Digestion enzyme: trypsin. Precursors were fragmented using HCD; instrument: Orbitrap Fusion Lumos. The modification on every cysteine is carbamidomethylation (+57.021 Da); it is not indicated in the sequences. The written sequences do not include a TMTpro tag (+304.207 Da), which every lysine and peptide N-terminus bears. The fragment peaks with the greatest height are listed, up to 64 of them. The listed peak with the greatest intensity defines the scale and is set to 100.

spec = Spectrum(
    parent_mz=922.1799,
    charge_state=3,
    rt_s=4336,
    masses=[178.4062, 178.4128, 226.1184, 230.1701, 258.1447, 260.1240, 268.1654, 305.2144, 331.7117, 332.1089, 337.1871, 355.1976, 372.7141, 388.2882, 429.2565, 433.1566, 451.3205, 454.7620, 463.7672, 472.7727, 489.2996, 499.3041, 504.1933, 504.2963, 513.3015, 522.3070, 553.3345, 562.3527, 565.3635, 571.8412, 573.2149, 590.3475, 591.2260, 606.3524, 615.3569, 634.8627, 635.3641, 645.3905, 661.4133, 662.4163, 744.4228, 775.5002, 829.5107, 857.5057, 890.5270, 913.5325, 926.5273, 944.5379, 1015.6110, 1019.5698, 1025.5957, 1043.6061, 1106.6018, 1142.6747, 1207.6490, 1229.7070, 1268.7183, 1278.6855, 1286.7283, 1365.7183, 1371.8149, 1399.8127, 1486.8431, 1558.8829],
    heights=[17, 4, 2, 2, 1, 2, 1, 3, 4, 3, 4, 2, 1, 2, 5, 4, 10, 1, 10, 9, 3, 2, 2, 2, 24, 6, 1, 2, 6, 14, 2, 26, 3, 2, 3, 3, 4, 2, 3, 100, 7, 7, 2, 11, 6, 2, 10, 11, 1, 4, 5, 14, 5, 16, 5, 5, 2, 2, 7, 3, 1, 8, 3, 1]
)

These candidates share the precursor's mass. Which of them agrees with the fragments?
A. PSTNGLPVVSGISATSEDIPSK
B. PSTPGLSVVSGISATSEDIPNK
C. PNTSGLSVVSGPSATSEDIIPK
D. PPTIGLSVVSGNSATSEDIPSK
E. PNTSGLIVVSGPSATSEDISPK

B fits best. Per candidate, the matched b and y ions number 3 for A, 22 for B, 2 for C, 1 for D and 1 for E.

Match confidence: 99%
Peak annotations: y3 = 662.4163, b3 = 590.3475, b9 = 1142.6747, b8 = 1043.6061, b7 = 944.5379, b6 = 857.5057, b7-H2O = 926.5273, y1 = 451.3205, b12 = 1399.8127, y4 = 775.5002, b5 = 744.4228, b11 = 1286.7283, y5 = 890.5270, y2 = 565.3635, b10 = 1229.7070, b8-H2O = 1025.5957, y8 = 1207.6490, y7 = 1106.6018, y6 = 1019.5698, y3 2+ = 331.7117, internal-TSED = 433.1566, internal-SED = 332.1089, b2 = 489.2996, y10 = 1365.7183, intact tag = 305.2144, b13 = 1486.8431, b11-H2O = 1268.7183, y3-NH3 = 645.3905, internal-PGLS = 355.1976, a3 = 562.3527, internal-SAT = 260.1240, a6 = 829.5107, y9 = 1278.6855, internal-PGL = 268.1654, a12 = 1371.8149, internal-GLS = 258.1447, internal-PGLSVV = 553.3345, a8 = 1015.6110